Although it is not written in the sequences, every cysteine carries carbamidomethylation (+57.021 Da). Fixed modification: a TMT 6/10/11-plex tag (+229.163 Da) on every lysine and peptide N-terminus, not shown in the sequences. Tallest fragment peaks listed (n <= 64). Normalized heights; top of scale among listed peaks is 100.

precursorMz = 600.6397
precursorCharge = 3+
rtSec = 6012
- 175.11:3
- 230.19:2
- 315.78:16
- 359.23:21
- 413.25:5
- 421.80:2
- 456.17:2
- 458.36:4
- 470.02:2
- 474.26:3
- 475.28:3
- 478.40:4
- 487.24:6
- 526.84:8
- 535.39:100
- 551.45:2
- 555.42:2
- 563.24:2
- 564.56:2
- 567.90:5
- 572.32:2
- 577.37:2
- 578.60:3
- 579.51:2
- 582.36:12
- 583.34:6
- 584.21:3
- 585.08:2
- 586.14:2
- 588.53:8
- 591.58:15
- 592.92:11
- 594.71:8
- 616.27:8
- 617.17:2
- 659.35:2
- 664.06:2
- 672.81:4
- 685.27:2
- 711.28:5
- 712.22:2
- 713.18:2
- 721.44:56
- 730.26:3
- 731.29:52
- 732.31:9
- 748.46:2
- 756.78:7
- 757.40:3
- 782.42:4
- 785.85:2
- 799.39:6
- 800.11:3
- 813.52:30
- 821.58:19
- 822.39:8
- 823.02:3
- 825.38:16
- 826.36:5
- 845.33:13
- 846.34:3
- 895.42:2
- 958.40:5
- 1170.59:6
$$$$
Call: EGAEDNLPDRDALR, almost certain
Mods: only the fixed ones
Molecular formula: C71[13C]4H123N22[15N]O28
Intensity explained: 68%
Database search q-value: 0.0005
Protein match: Glycerate kinase (Glyctk, Q0VGK3)
Location: 140-153
Protein's organism: Rattus norvegicus
Observed mass: 1798.897 Da
Termini: one end was not made by the enzyme
Explained peaks:
y1 175.11
y5++ 315.78
y3 or b1 359.23
y7++ 421.80
y4 474.26
y8++ 478.40
b3 487.24
y9++ 535.39
y10++ 592.92
b4 616.27
b4 M+1 617.17
y13++ or b11++ 721.44
b5 731.29
b5 M+1 732.31
b12++ 756.78
b13++ 813.52
y7-NH3 825.38
y7-NH3 M+1 826.36
b6 845.33
b6 M+1 846.34
b7 958.40
b9 1170.59

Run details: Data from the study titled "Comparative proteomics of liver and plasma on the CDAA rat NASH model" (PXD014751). The sample was sourced from Rattus norvegicus. Recorded for this sample: strain: Han Wistar (RjHan:WI); time: 12 weeks on diet; diet: CDAA and CSAA animals mixed in one TMT plex. Digestion protease: trypsin. The mass spectrometer used was Orbitrap Fusion Lumos, with CID as the fragmentation method. Expect fragment mass errors of up to 0.5 m/z.